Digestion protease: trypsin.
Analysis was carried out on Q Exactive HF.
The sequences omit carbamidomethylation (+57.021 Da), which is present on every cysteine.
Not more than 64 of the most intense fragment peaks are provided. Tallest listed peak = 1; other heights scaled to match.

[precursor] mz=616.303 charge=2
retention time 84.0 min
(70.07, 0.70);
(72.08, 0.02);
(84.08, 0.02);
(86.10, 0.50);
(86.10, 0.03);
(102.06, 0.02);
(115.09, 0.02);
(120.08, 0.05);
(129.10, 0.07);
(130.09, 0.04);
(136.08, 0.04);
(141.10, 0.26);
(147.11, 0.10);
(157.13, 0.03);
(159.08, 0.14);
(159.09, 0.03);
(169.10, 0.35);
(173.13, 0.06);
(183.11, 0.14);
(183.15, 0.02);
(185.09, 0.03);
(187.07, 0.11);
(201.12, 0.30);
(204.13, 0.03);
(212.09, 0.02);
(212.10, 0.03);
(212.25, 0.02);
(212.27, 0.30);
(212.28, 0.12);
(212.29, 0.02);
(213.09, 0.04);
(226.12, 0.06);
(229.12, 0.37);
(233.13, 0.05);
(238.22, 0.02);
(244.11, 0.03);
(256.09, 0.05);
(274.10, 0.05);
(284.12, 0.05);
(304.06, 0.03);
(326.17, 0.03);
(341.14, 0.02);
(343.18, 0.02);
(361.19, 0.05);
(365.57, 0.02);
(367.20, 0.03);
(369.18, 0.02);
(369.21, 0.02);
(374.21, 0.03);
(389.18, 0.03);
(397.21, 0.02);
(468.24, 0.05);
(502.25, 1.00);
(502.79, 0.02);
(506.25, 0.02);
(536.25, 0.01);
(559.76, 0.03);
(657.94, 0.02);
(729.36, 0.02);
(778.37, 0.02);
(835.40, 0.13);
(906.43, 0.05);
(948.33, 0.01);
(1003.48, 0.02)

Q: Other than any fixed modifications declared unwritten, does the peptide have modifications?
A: Nope.

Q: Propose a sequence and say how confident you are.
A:
  LDPAGYFTGYK	confident, 99%

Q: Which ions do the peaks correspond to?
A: {"imm(P)": 70.07, "imm(K-NH3)": 84.08, "imm(L/I)": 86.10, "imm(F)": 120.08, "y1-H2O": 129.10, "y1-NH3": 130.09, "imm(Y)": 136.08, "int. PA-CO": 141.10, "y1": 147.11, "int. TG": 159.08, "int. PA": 169.10, "int. DP-CO": 185.09, "a2": 201.12, "int. DP": 213.09, "int. PAG": 226.12, "b2": 229.12, "int. DPA": 284.12, "b3": 326.17, "int. DPAG": 341.14, "y3": 367.20, "a4": 369.21, "int. PAGY": 389.18, "b4": 397.21, "y4": 468.24, "y9²⁺": 502.25, "int. PAGYF": 536.25, "y10²⁺": 559.76, "y6": 778.37, "y7": 835.40, "y8": 906.43, "y9": 1003.48}

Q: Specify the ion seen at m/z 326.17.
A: m/z 326.17 is identified as b3, representing the first 3 residues (LDP), charge 1+.

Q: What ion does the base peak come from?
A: At m/z 502.25 the ion is y9²⁺, which denotes the last 9 residues (PAGYFTGYK), charge 2+.

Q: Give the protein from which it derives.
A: Proteasome subunit alpha type (CNAG_04001, J9VJB8), residues 151 to 161.

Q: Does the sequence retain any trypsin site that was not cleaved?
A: Missed cleavages: none.